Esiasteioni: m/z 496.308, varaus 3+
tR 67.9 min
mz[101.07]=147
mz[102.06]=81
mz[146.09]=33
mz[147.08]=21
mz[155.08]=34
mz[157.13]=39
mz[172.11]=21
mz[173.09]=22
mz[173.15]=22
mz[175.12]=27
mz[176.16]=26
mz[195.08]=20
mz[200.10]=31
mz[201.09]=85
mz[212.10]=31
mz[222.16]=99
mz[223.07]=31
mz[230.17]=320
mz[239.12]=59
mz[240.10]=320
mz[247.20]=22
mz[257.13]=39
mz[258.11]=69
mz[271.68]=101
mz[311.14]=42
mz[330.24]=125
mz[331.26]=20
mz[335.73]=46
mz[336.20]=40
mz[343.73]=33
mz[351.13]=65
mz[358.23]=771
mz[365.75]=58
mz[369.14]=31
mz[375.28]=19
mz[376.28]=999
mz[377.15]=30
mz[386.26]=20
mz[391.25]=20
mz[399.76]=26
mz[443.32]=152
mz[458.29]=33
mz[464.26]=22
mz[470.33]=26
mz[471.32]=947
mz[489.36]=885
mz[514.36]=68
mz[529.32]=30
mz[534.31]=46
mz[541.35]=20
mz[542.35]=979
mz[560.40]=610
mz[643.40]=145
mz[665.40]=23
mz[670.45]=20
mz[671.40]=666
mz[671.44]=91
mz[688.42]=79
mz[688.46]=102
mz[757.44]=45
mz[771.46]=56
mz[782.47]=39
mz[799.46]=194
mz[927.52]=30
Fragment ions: 376.28 [y1 +K(tmt)], 489.36 [y2 +L], 560.40 [y3 +A], 688.46 [y4 +Q], 358.23 [b1 +(tmt)-Q], 471.32 [b2 +I], 542.35 [b3 +A], 671.40 [b4 +E], 799.46 [b5 +Q], 927.52 [b6 +Q], 670.45 [y4-H2O], 671.44 [y4-NH3], 330.24 [a1], 443.32 [a2], 514.36 [a3], 643.40 [a4], 771.46 [a5], 172.11 [internal QA-CO], 173.09 [internal AE-CO], 200.10 [internal QA], 201.09 [internal AE], 240.10 [internal EQ-H2O], 257.13 [internal QQ], 258.11 [internal EQ], 101.07 [Q immonium], 102.06 [E immonium], 230.17 [whole tag]
Candidate sequences:
1. (tmt)-QIAEQQALK(tmt) | high
Calculated mass: 1485.8921 Da; Explained intensity: 85%; Source protein: Band 7 protein (Dhaf_0815, B8FWZ2); Position in protein: 196-204; Order not shown by the fragments: none

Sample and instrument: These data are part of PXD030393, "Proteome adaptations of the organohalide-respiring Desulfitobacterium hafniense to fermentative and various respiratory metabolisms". Sample origin: Desulfitobacterium hafniense DCB-2. Conditions of this sample: strain: DCB-2; material: cells; extract: OFF-Gel peptide fraction; fraction: 07. Proteins were subjected to digestion with trypsin. Instrument = Orbitrap Fusion Lumos; fragmentation = HCD.